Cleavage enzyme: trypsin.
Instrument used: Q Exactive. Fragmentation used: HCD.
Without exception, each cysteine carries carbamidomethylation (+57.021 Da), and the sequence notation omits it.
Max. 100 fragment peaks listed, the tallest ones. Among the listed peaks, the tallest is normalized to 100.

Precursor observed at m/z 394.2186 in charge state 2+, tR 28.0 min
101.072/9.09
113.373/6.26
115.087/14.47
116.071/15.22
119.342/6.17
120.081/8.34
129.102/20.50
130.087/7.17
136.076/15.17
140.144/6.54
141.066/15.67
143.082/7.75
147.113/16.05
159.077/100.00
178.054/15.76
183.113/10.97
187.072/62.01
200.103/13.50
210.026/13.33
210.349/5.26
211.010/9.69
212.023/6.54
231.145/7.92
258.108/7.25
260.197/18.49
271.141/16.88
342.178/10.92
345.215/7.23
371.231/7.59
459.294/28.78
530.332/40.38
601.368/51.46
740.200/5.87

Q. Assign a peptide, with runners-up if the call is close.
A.
#1 DAAAAQLK | 99%

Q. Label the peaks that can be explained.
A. 159.077 a(2), 187.072 b(2), 601.368 y(6), 530.332 y(5), 459.294 y(4), 129.102 y(1)-18, 260.197 y(2), 271.141 internal-AAQ, 147.113 y(1), 115.087 internal-AA-28, 200.103 internal-AQ, 342.178 internal-AAAQ, 101.072 imm(Q), 143.082 internal-AA, 371.231 y(3)-17, 258.108 b(3), 130.087 y(1)-17

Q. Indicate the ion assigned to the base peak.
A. The ion at m/z 159.077 is a(2), corresponding to the first 2 residues (DA), charge 1+, minus CO.